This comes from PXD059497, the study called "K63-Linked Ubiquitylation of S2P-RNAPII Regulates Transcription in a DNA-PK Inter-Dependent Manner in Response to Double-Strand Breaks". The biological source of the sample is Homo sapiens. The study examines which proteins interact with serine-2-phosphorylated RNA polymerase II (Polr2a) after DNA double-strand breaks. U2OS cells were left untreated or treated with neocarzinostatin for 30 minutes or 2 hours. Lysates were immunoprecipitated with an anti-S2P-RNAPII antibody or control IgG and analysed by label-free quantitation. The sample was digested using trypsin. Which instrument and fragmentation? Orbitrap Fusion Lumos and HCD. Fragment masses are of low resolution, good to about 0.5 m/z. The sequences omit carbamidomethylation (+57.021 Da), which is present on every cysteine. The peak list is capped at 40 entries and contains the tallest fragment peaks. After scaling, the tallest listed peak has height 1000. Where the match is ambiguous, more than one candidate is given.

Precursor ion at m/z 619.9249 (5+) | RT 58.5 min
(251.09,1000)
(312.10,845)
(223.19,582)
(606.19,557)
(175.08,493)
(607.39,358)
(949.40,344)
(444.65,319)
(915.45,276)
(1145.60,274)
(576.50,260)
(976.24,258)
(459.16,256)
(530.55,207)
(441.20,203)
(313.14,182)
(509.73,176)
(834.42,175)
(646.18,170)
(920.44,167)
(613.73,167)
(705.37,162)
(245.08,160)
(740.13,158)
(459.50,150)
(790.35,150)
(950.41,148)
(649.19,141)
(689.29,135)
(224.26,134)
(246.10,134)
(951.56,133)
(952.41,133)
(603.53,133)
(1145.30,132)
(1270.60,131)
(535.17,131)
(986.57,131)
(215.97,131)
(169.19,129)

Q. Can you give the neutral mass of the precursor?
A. Taking the proton mass 1.00728 off the m/z and then multiplying by 5 gives 3094.588 Da.

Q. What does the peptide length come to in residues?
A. 26 amino acid residues.

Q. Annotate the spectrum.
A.
m/z 175.08: y1
m/z 312.10: y2
m/z 459.16: y3
m/z 606.19: y4
m/z 705.37: y5
m/z 834.42: y6
m/z 949.40: y7
m/z 1145.60: y9
m/z 535.17: y13+++
m/z 251.09: b2
m/z 976.24: b17++
m/z 441.20: y3-H2O
m/z 223.19: a2
m/z 950.41: y7 isotope

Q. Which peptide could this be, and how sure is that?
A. HLPVNSKEFLAKEESQIPVDEVFFHR
Match confidence: 0.99
Competing matches: -

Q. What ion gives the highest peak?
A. The peak at m/z 251.09 comes from b2, that is, the first 2 residues (HL), charge 1+.

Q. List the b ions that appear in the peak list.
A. b2 and b17.